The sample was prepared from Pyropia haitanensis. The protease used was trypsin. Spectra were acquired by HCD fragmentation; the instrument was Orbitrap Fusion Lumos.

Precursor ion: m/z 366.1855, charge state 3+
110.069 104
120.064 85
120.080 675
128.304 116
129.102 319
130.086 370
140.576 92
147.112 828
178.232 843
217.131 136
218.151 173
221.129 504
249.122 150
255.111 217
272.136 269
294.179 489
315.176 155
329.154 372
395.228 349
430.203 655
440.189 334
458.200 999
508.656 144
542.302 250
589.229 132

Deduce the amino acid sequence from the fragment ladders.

Precursor m/z 366.1855, charge 3+, neutral mass 1095.535 Da.

y series, C-terminal residue first, counted from water plus a proton (19.018):
y1 147.112: +128.094 = K
y2 294.179: +147.067 = F
y3 395.228: +101.049 = T
y4 542.302: +147.074 = F
Subtracting the last y ion from MH+: 554.24 = a stretch that the mass alone does not identify

b fragments, read from the N-terminus, starting with one proton (1.007):
b2 272.136: +271.129 = a gap that could be D + R
b3 329.154: +57.018 = G
b4 458.200: +129.046 = E

From b 458.200, y 542.302 and the neutral mass: 97.05 = P

Sequence with mass gaps: <271.129>GEPFTFK.

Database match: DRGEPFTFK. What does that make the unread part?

271.129 = DR (calculated 271.128)
Whole peptide: calculated 1095.535 Da, measured 1095.535.

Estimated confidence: confident
Annotated peaks: b4 458.200 | y1 147.112 | Imm-F 120.080 | a4 430.203 | int FT-CO 221.129 | y2 294.179 | b3 329.154 | y1-NH3 130.086 | y3 395.228 | b4-H2O 440.189 | y1-H2O 129.102 | b2 272.136 | y4 542.302 | b2-NH3 255.111 | int FT 249.122